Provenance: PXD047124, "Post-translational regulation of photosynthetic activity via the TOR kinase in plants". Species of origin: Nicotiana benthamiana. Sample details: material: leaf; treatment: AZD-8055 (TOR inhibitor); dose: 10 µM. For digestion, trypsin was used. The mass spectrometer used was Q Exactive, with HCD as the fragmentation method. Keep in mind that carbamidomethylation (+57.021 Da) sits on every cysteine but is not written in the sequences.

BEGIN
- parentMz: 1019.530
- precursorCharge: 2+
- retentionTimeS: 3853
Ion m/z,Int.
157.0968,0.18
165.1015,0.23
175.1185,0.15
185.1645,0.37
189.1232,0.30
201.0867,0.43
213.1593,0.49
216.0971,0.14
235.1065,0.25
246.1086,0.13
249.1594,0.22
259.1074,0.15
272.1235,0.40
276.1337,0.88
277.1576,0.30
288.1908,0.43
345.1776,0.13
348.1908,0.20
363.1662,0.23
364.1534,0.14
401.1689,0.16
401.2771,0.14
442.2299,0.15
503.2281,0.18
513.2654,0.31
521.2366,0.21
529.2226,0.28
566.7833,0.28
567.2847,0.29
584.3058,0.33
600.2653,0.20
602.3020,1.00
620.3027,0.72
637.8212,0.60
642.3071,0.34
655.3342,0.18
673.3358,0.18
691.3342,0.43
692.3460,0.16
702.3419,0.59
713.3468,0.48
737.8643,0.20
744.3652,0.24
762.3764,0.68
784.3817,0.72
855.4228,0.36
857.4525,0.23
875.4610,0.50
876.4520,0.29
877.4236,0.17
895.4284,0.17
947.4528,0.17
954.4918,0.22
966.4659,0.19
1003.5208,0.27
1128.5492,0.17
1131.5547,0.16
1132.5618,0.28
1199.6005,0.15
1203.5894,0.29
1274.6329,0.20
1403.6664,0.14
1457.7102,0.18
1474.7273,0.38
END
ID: FQSSAVAALQEAAEAYLVGL
Estimated confidence: firm, 99%
Modified residues: none
Formula: C92H144N22O30
Monoisotopic mass: 2037.0419 Da
Intensity explained: 52%
Observed mass: 2037.045 Da
Peptide ends: one end was not made by the enzyme
Stretches of unproven order: F1-Q2, S4-A5, G19-L20
Identified fragments:
276.1337,b2
620.3027,b6
762.3764,b8
875.4610,b9
213.1593,internal LV
691.3342,b7
288.1908,y3
201.0867,internal EA
272.1235,internal EAA
1474.7273,b15
185.1645,internal LV-CO
189.1232,y2
1203.5894,b12
1132.5618,b11
1003.5208,b10
235.1065,internal AY
744.3652,b8-H2O
857.4525,b9-H2O
363.1662,b3
521.2366,b5
1274.6329,b13
348.1908,internal AYL
673.3358,b7-H2O
503.2281,b5-H2O
157.0968,internal VG
401.1689,internal EAAE
259.1074,b2-NH3
442.2299,internal ALQE
1403.6664,b14
216.0971,internal QS
401.2771,y4
345.1776,internal SSAV
246.1086,internal SSA